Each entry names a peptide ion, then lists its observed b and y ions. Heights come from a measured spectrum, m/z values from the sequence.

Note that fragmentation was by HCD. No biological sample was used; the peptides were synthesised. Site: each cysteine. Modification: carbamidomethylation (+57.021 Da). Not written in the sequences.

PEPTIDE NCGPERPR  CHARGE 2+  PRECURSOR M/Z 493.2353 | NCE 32
<pre>
MZ=711.390|INT=34 "y6"
MZ=654.368|INT=10 "y5"
MZ=436.214|INT=52 "y7²⁺"
MZ=428.273|INT=29 "y3"
MZ=356.198|INT=29 "y6²⁺"
MZ=332.102|INT=9 "b3"
MZ=327.688|INT=7 "y5²⁺"
MZ=275.081|INT=48 "b2"
MZ=272.172|INT=52 "y2"
MZ=175.119|INT=100 "y1"
</pre>

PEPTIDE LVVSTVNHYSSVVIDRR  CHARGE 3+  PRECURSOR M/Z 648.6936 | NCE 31
<pre>
MZ=915.995|INT=10 "y16²⁺"
MZ=866.460|INT=100 "y15²⁺"
MZ=816.926|INT=66 "y14²⁺"
MZ=773.410|INT=15 "y13²⁺"
MZ=722.886|INT=11 "y12²⁺"
MZ=673.352|INT=12 "y11²⁺"
MZ=616.331|INT=7 "y10²⁺"
MZ=547.801|INT=3 "y9²⁺"
MZ=331.220|INT=8 "y2"
MZ=312.228|INT=3 "b3"
MZ=213.160|INT=26 "b2"
MZ=175.119|INT=5 "y1"
MZ=166.114|INT=6 "y2²⁺"
</pre>

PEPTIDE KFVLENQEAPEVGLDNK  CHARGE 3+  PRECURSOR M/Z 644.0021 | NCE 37
<pre>
MZ=1059.547|INT=18 "b9"
MZ=988.510|INT=29 "b8"
MZ=942.489|INT=24 "y9"
MZ=871.452|INT=89 "y8"
MZ=859.467|INT=44 "b7"
MZ=774.399|INT=43 "y7"
MZ=645.357|INT=53 "y6"
MZ=617.366|INT=47 "b5"
MZ=546.288|INT=69 "y5"
MZ=489.267|INT=37 "y4"
MZ=488.323|INT=32 "b4"
MZ=436.230|INT=33 "y8²⁺"
MZ=376.183|INT=58 "y3"
MZ=375.239|INT=26 "b3"
MZ=261.156|INT=46 "y2"
MZ=147.113|INT=100 "y1"
MZ=131.081|INT=31 "y2²⁺"
</pre>

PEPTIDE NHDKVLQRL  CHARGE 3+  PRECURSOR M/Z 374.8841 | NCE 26
<pre>
MZ=871.536|INT=2 "y7"
MZ=756.509|INT=2 "y6"
MZ=628.414|INT=18 "y5"
MZ=594.299|INT=6 "b5"
MZ=529.346|INT=100 "y4"
MZ=504.801|INT=17 "y8²⁺"
MZ=495.231|INT=15 "b4"
MZ=436.272|INT=17 "y7²⁺"
MZ=416.262|INT=81 "y3"
MZ=378.758|INT=5 "y6²⁺"
MZ=367.136|INT=11 "b3"
MZ=354.195|INT=4 "b6²⁺"
MZ=314.711|INT=2 "y5²⁺"
MZ=297.653|INT=6 "b5²⁺"
MZ=288.203|INT=7 "y2"
MZ=265.176|INT=9 "y4²⁺"
MZ=252.109|INT=21 "b2"
MZ=248.119|INT=1 "b4²⁺"
MZ=208.634|INT=1 "y3²⁺"
MZ=132.102|INT=3 "y1"
</pre>

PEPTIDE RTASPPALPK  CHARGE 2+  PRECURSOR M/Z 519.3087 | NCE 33
<pre>
MZ=891.505|INT=1 "b9"
MZ=881.509|INT=1 "y9"
MZ=794.452|INT=81 "b8"
MZ=780.461|INT=1 "y8"
MZ=681.368|INT=48 "b7"
MZ=622.392|INT=1 "y6"
MZ=610.331|INT=1 "b6"
MZ=525.340|INT=1 "y5"
MZ=513.278|INT=1 "b5"
MZ=446.256|INT=1 "b9²⁺"
MZ=428.287|INT=1 "y4"
MZ=416.225|INT=6 "b4"
MZ=397.730|INT=1 "b8²⁺"
MZ=357.250|INT=5 "y3"
MZ=341.188|INT=2 "b7²⁺"
MZ=329.193|INT=1 "b3"
MZ=305.669|INT=7 "b6²⁺"
MZ=258.156|INT=1 "b2"
MZ=257.143|INT=5 "b5²⁺"
MZ=244.166|INT=100 "y2"
MZ=147.113|INT=13 "y1"
</pre>

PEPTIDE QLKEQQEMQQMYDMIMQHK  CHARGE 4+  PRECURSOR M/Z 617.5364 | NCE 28
<pre>
MZ=1324.585|INT=8 "y10"
MZ=1196.526|INT=19 "y9"
MZ=1065.486|INT=60 "y8"
MZ=902.422|INT=81 "y7"
MZ=856.867|INT=21 "y13²⁺"
MZ=792.346|INT=48 "y12²⁺"
MZ=787.395|INT=57 "y6"
MZ=726.825|INT=37 "y11²⁺"
MZ=662.796|INT=37 "y10²⁺"
MZ=656.355|INT=51 "y5"
MZ=636.306|INT=30 "b10²⁺"
MZ=598.767|INT=40 "y9²⁺"
MZ=572.277|INT=27 "b9²⁺"
MZ=543.271|INT=100 "y4"
MZ=533.246|INT=27 "y8²⁺"
MZ=442.727|INT=6 "b7²⁺"
MZ=412.230|INT=17 "y3"
MZ=284.172|INT=27 "y2"
MZ=242.150|INT=20 "b2"
MZ=147.113|INT=42 "y1"
</pre>